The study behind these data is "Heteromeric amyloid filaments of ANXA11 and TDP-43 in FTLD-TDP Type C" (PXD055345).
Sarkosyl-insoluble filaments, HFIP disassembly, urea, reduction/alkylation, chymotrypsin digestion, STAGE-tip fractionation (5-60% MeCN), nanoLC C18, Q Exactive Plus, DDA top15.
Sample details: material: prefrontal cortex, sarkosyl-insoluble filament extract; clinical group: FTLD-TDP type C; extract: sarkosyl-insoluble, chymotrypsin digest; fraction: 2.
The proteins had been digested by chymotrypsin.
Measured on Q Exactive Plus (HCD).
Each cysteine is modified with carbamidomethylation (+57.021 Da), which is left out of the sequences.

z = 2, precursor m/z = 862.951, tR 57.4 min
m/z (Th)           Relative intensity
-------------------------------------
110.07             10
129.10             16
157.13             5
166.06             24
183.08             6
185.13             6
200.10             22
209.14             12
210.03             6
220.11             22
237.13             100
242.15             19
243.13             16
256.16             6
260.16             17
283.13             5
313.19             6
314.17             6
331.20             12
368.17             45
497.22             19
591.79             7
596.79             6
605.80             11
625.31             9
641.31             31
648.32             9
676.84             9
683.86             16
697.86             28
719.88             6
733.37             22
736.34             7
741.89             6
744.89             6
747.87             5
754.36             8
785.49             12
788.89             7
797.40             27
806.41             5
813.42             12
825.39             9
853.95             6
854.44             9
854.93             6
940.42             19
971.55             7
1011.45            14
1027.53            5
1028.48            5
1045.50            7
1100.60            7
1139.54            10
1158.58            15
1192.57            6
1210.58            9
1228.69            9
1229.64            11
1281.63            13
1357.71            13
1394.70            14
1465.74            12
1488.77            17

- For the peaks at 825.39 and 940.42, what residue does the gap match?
  Taking the difference yields 115.03, in agreement with aspartate (D), residue mass 115.03.

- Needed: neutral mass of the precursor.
  1723.887 Da, which is the difference m/z − 1.00728 multiplied by 2.

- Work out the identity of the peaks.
  - 260.16: y2
- 331.20: y3
- 785.49: y8
- 971.55: y10
- 1100.60: y11
- 1228.69: y12
- 1357.71: y13
- 1488.77: y14
- 744.89: y14++
- 813.42: y15++
- 237.13: b2
- 368.17: b3
- 497.22: b4
- 625.31: b5
- 754.36: b6
- 825.39: b7
- 940.42: b8
- 1011.45: b9
- 1139.54: b10
- 1210.58: b11
- 605.80: b11++
- 1281.63: b12
- 641.31: b12++
- 1394.70: b13
- 697.86: b13++
- 1465.74: b14
- 733.37: b14++
- 797.40: b15++
- 242.15: y2-H2O
- 243.13: y2-NH3
- 313.19: y3-H2O
- 314.17: y3-NH3
- 736.34: b6-H2O
- 1192.57: b11-H2O
- 596.79: b11-H2O++
- 788.89: b15-NH3++
- 209.14: a2
- 853.95: p-H2O++
- 854.44: p-NH3++
- 157.13: int AI-CO
- 185.13: int AI
- 200.10: int AQ
- 256.16: int AAI
- 110.07: imm(H)

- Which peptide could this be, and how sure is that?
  {"VHMEKEADAKAAIAQL": "99%"}